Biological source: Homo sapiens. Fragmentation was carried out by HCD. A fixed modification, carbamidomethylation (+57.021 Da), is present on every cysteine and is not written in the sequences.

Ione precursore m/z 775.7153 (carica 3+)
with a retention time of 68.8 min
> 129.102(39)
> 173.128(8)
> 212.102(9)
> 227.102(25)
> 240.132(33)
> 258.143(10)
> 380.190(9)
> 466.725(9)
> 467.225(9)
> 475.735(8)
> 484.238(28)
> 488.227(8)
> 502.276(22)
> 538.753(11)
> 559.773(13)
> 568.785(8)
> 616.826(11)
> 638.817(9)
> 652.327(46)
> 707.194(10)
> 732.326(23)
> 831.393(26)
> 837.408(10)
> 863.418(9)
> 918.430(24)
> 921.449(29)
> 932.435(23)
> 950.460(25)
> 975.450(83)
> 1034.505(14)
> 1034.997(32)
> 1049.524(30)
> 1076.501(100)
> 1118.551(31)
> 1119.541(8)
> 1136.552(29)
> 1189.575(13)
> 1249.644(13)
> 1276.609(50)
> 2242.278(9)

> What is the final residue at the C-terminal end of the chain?
The residue is lysine (K).

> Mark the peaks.
129.102 [y1-H2O] | 212.102 [PN internal] | 227.102 [EP internal] | 240.132 [b2-H2O] | 258.143 [b2] | 380.190 [PAPN internal] | 466.725 [b9-H2O++] | 467.225 [b9-NH3++] | 475.735 [b9++] | 484.238 [b4] | 488.227 [y9++] | 502.276 [y4] | 538.753 [y10++] | 559.773 [b11-H2O++] | 568.785 [b11++] | 638.817 [y12++] | 652.327 [b6] | 732.326 [y6] | 831.393 [y7] | 837.408 [y16++] | 863.418 [b8] | 918.430 [y8] | 921.449 [y18++] | 932.435 [b9-H2O] | 950.460 [b9] | 975.450 [y9] | 1034.505 [y20++] | 1049.524 [b10] | 1076.501 [y10] | 1118.551 [b11-H2O] | 1119.541 [b11-NH3] | 1136.552 [b11] | 1189.575 [y11] | 1249.644 [b12] | 1276.609 [y12]

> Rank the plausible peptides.
KEPEPAPNSVSITGSVDDHFAK (prob. 99%)

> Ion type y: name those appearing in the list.
y4, y6, y7, y8, y9, y10, y11, y12, y16, y18 and y20.

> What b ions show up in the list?
b2, b4, b6, b8, b9, b10, b11 and b12.

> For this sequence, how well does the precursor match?
The expected m/z is 775.7168, making the error -1.9 ppm.

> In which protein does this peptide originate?
Transcription cofactor vestigial-like protein 4 (VGLL4, Q14135), residues 222 to 243.